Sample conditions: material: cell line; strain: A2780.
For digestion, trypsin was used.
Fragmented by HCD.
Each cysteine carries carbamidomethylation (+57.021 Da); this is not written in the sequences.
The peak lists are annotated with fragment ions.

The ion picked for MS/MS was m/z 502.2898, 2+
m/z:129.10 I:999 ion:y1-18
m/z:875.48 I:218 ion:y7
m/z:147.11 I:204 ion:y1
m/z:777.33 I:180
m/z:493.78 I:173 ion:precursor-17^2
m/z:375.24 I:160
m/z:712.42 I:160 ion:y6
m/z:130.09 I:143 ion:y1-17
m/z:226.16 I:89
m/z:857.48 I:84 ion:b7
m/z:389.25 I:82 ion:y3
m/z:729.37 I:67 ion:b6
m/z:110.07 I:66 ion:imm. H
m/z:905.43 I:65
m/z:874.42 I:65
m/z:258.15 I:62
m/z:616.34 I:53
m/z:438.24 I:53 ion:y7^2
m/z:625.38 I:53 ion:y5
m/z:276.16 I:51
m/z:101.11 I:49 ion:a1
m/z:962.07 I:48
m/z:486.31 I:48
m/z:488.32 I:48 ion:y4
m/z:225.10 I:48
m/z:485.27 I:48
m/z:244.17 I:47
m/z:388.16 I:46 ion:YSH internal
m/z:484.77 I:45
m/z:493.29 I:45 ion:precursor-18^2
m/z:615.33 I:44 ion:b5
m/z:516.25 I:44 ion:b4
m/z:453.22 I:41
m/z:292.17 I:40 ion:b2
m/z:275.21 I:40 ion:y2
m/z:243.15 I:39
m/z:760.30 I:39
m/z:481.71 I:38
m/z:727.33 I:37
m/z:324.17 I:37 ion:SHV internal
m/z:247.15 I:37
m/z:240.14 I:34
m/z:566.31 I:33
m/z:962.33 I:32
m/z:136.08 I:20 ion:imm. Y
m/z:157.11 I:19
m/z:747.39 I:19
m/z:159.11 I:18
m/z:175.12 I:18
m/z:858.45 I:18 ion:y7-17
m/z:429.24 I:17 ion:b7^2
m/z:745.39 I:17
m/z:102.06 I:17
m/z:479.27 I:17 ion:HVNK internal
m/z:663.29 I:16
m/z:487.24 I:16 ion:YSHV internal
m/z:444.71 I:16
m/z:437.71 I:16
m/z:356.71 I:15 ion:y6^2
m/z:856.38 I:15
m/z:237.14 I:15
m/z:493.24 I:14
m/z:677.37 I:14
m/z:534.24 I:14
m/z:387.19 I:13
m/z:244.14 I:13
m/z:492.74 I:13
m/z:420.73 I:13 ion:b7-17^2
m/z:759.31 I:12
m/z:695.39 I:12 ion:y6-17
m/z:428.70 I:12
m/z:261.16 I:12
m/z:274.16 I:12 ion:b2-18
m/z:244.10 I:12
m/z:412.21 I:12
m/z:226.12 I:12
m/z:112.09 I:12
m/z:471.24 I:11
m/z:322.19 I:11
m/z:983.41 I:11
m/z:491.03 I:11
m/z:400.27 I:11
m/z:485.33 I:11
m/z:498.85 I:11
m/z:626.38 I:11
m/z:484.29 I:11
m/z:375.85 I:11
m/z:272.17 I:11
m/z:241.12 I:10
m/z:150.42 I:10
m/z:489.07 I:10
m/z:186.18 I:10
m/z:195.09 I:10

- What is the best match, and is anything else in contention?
  KYSHVNKK
Probability correct: 0.99

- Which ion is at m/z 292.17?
  The ion b2 accounts for m/z 292.17: the first 2 residues (KY), charge 1+.

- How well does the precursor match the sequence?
  Calculated m/z: 502.2878; error: +4.0 ppm.

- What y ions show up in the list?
  y1, y2, y3, y4, y5, y6 and y7.